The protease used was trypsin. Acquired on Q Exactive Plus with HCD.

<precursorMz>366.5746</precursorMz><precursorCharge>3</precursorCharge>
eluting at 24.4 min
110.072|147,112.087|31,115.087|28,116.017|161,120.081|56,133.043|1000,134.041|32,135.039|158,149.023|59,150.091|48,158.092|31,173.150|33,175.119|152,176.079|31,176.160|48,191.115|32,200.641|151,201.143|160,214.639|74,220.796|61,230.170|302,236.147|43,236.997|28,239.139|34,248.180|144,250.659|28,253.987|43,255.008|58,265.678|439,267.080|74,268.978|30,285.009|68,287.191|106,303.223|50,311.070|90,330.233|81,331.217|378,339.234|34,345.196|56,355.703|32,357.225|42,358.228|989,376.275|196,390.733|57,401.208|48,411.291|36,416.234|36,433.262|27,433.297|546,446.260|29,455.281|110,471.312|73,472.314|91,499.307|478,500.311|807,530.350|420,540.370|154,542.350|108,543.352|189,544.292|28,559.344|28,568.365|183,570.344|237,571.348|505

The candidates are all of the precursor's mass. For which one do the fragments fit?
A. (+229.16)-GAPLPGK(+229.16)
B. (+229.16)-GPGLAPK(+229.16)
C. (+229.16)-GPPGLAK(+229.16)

A
Matched b and y ions stand at 8 for A, 2 for B and 2 for C.

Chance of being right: 98%
Ions assigned: 358.228 -> b2, 433.297 -> y2, 265.678 -> y3++, 530.350 -> y3, 230.170 -> whole tag, 376.275 -> y1, 568.365 -> b4, 540.370 -> a4, 455.281 -> b3, 287.191 -> b1, 330.233 -> a2